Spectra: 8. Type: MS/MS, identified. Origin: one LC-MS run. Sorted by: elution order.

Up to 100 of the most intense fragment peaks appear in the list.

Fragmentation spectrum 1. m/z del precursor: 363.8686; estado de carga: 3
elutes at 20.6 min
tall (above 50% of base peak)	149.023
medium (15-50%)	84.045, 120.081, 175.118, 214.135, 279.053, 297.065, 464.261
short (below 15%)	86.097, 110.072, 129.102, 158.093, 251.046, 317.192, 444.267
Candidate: GRVNQAFAAR (prob. 0.90)
Ion assignments: [(84.045, "imm. Q-NH3"), (120.081, "imm. F"), (158.093, "y1-NH3"), (175.118, "y1"), (317.192, "y3"), (464.261, "y4")]

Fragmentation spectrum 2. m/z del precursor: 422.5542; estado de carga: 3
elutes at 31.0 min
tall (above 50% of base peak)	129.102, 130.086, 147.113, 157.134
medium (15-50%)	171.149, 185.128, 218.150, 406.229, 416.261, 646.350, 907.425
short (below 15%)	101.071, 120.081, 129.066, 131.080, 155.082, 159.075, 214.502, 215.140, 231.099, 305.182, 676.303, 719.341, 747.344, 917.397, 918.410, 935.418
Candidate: LAGADRFETSAK (prob. 0.90)
Ion assignments: [(101.071, "AG-CO internal"), (120.081, "imm. F"), (129.066, "AG internal"), (129.102, "y1-H2O"), (130.086, "y1-NH3"), (131.080, "SA-CO internal"), (147.113, "y1"), (157.134, "a2"), (159.075, "SA internal"), (185.128, "b2"), (218.150, "y2"), (231.099, "ET internal"), (305.182, "y3"), (406.229, "y4")]

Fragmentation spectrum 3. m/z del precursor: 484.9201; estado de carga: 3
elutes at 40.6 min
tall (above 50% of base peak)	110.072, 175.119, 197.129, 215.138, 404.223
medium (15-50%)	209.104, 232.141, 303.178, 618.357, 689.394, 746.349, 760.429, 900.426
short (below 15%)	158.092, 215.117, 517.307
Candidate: ELSPEHAATLTAGR (prob. 0.99)
Ion assignments: [(110.072, "imm. H"), (158.092, "y1-NH3"), (175.119, "y1"), (209.104, "HA internal"), (215.117, "y2-NH3"), (215.138, "a2"), (232.141, "y2"), (303.178, "y3"), (404.223, "y4"), (517.307, "y5"), (618.357, "y6"), (689.394, "y7"), (746.349, "b7-H2O"), (760.429, "y8")]

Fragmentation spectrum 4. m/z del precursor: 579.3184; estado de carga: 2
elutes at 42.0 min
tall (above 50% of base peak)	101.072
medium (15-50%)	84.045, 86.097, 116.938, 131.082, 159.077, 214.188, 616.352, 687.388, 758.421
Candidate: SAQLAAEAIQR (prob. 0.90)
Ion assignments: [(84.045, "imm. E-H2O"), (86.097, "imm. L/I"), (101.072, "imm. Q"), (131.082, "a2"), (159.077, "b2"), (616.352, "y5"), (687.388, "y6"), (758.421, "y7")]

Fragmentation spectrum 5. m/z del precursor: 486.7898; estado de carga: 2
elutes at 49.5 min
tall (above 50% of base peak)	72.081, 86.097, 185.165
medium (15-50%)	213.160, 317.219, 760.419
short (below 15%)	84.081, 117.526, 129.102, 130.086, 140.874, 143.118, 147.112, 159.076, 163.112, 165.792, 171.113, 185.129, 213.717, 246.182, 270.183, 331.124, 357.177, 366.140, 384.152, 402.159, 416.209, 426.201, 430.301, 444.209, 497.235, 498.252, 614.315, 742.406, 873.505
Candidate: VLGTGDIAVK (prob. 0.99)
Ion assignments: [(72.081, "imm. V"), (84.081, "imm. K-NH3"), (86.097, "imm. L/I"), (129.102, "y1-H2O"), (130.086, "y1-NH3"), (143.118, "LG-CO internal"), (147.112, "y1"), (159.076, "GT internal"), (171.113, "LG internal"), (185.129, "IA internal"), (185.165, "a2"), (213.160, "b2"), (246.182, "y2"), (270.183, "b3"), (317.219, "y3"), (331.124, "GTGD internal"), (357.177, "GDIA internal"), (430.301, "y4"), (742.406, "y8-H2O"), (760.419, "y8"), (873.505, "y9")]

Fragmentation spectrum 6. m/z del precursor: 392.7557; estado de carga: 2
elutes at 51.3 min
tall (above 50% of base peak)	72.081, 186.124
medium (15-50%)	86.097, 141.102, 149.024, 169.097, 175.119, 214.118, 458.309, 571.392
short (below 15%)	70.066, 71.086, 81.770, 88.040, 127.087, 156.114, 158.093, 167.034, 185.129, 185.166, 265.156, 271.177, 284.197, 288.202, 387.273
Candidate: NVIAVIR (prob. 0.99)
Ion assignments: [(72.081, "imm. V"), (86.097, "imm. L/I"), (158.093, "y1-NH3"), (175.119, "y1"), (185.129, "IA internal"), (186.124, "a2"), (214.118, "b2"), (271.177, "y2-NH3"), (284.197, "VIA internal"), (288.202, "y2"), (387.273, "y3"), (458.309, "y4"), (571.392, "y5")]

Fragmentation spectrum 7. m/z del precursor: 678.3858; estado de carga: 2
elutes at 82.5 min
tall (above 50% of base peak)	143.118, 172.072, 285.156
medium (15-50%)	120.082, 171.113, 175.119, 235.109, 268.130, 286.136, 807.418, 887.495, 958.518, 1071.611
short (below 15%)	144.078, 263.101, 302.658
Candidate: NGILATGVLAAAER (prob. 0.90)
Ion assignments: [(143.118, "GI-CO internal"), (144.078, "a2"), (171.113, "GI internal"), (172.072, "b2"), (175.119, "y1"), (268.130, "b3-NH3"), (285.156, "b3"), (887.495, "y9"), (1071.611, "y11")]

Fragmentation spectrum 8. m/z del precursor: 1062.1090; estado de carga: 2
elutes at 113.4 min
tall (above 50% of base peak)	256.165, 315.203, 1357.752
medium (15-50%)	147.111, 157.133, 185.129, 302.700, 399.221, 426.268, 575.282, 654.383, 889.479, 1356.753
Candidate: LAALGIDLPVVATPAGSYVPAK (prob. 0.90)
Ion assignments: [(147.111, "y1"), (157.133, "a2"), (185.129, "b2"), (256.165, "b3"), (315.203, "y3"), (399.221, "LGID internal"), (426.268, "b5"), (575.282, "PAGSYV internal"), (654.383, "b7"), (889.479, "y9"), (1356.753, "y14")]

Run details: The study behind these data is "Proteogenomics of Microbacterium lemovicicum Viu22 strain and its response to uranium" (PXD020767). In terms of species, the sample is from Microbacterium sp. LEw-1055. The sample: strain: Viu22. The proteins had been digested by trypsin. Measured on Q Exactive HF.